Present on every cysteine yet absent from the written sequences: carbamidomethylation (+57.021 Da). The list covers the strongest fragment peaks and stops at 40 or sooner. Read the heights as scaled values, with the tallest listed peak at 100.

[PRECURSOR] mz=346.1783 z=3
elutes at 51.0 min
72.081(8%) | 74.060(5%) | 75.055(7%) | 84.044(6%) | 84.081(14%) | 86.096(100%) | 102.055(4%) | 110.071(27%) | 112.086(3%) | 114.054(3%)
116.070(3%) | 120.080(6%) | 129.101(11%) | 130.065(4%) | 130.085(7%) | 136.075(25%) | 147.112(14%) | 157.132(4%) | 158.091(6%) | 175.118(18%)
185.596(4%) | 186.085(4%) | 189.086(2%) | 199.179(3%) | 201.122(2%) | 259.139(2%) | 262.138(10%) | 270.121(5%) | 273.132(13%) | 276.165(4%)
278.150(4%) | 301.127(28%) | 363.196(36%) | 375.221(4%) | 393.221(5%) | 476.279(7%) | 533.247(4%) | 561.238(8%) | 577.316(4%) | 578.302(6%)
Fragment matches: 175.118 -> y1 | 276.165 -> y2 | 363.196 -> y3 | 476.279 -> y4 | 301.127 -> b2 | 561.238 -> b4 | 158.091 -> y1-NH3 | 259.139 -> y2-NH3 | 273.132 -> a2 | 533.247 -> a4 | 189.086 -> internal ST | 201.122 -> internal IS | 74.060 -> Imm-T | 86.096 -> Imm-L/I | 110.071 -> Imm-H | 112.086 -> Imm-R-NH3 | 136.075 -> Imm-Y
Best match: HYPYISTR, almost certain
Formula: C48H69N13O13
Monoisotopic mass: 1035.5138 Da
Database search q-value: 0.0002
Organism: Mus musculus
Order not fixed by the main ion series: H1-Y2, P3-Y4

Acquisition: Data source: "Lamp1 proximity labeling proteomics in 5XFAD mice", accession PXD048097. The sample derives from Mus musculus. Conditions of this sample: treatment: proximity labeling with Lamp1 bait. The proteins were cleaved with trypsin. Recorded with HCD fragmentation (instrument: Q Exactive).